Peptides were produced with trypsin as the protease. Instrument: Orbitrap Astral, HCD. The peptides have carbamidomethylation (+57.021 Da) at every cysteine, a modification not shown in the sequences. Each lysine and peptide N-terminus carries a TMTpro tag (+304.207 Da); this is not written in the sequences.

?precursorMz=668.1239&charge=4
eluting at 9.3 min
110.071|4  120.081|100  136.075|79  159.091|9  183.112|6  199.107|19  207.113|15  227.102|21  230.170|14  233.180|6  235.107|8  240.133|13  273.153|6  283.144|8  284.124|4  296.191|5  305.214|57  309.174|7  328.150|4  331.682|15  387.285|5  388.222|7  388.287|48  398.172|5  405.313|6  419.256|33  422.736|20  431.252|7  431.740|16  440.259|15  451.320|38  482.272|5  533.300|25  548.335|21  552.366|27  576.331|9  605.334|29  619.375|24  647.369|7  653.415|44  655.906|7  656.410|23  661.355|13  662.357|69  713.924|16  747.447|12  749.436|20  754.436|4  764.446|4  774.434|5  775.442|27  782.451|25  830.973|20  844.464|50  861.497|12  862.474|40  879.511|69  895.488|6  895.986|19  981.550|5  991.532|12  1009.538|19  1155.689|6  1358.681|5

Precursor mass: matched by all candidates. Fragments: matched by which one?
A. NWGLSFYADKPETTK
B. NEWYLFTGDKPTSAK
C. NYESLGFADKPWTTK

NWGLSFYADKPETTK, choice A. b and y ions matched in the spectrum: 18 for A, 2 for B and 4 for C.

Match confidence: firm
Peak annotations: imm F = 120.08, imm Y = 136.08, y5+ = 879.51, b3+ = 662.36, cleaved tag = 305.21, b5-H2O+ = 844.46, y3+ = 653.42, b5+ = 862.47, y1+ = 451.32, b1+ = 419.26, b2+ = 605.33, b4+ = 775.44, y2+ = 552.37, y4+ = 782.45, internal-ADK = 619.38, y6++ = 656.41, internal-DK = 548.34, internal-PE = 227.10, y9++ = 830.97, y8++ = 749.44, internal-PE-CO = 199.11, b10++ = 895.99, b6+ = 1009.54, y7++ = 713.92, internal-SF-CO = 207.11, y5++ = 440.26, a4+ = 747.45, b6-H2O+ = 991.53, y5-H2O+ = 861.50, imm W = 159.09, internal-SF = 235.11, y5-H2O++ = 431.25, internal-DKPE = 774.43, a6+ = 981.55, internal-SFY = 398.17, b9+ = 1358.68, internal-PET = 328.15, y4-H2O+ = 764.45